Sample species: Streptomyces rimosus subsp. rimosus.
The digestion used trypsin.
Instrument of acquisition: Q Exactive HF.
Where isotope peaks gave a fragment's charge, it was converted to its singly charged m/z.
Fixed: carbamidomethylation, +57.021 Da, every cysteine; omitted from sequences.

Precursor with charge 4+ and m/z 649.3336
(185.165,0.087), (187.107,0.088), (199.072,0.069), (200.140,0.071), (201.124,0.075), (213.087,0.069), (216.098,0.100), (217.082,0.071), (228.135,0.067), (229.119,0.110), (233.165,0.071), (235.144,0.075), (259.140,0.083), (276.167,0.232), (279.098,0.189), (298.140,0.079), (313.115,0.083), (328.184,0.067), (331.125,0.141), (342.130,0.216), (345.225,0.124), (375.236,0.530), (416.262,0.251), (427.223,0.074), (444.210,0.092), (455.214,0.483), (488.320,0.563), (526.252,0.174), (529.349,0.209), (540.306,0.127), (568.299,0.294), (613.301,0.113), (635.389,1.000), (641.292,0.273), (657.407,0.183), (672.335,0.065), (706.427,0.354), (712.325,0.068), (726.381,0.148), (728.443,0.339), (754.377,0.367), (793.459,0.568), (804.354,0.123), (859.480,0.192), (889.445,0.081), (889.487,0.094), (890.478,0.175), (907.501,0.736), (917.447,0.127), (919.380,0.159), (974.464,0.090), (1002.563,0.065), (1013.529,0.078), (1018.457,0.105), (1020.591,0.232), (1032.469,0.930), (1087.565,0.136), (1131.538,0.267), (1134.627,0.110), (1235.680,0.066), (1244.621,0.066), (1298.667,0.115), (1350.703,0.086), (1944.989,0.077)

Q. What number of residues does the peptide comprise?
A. Its length is 22 residues.

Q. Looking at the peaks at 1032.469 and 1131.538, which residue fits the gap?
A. Here the gap is 99.069, a match for valine (V) with its residue mass of 99.068.

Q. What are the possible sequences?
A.
- IPDELWYDVIDTNLNSAFLVTR - 99%

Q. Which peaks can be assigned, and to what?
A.
- 199.072: int(DT-H2O)
- 200.140: int(NL-CO)
- 201.124: int(VT)
- 213.087: int(PD)
- 216.098: int(TN)
- 217.082: int(DT)
- 228.135: int(NL)
- 229.119: int(ID)
- 259.140: y(2)-NH3
- 276.167: y(2)
- 279.098: int(YD)
- 313.115: int(DTN-H2O)
- 328.184: int(DVI)
- 331.125: int(DTN)
- 342.130: int(PDE)
- 375.236: y(3)
- 427.223: a(4)
- 444.210: int(IDTN)
- 455.214: b(4)
- 488.320: y(4)
- 540.306: a(5)
- 568.299: b(5)
- 635.389: y(5)
- 641.292: int(PDELW)
- 706.427: y(6)
- 726.381: a(6)
- 754.377: b(6)
- 793.459: y(7)
- 804.354: int(PDELWY)
- 889.445: a(7)
- 889.487: y(8)-H2O
- 890.478: y(8)-NH3
- 907.501: y(8)
- 917.447: b(7)
- 1020.591: y(9)
- 1032.469: b(8)
- 1131.538: b(9)
- 1134.627: y(10)
- 1235.680: y(11)
- 1244.621: b(10)
- 1350.703: y(12)

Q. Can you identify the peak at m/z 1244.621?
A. Ion: b(10). m/z: 1244.621. Corresponds to the first 10 residues (IPDELWYDVI), charge 1+.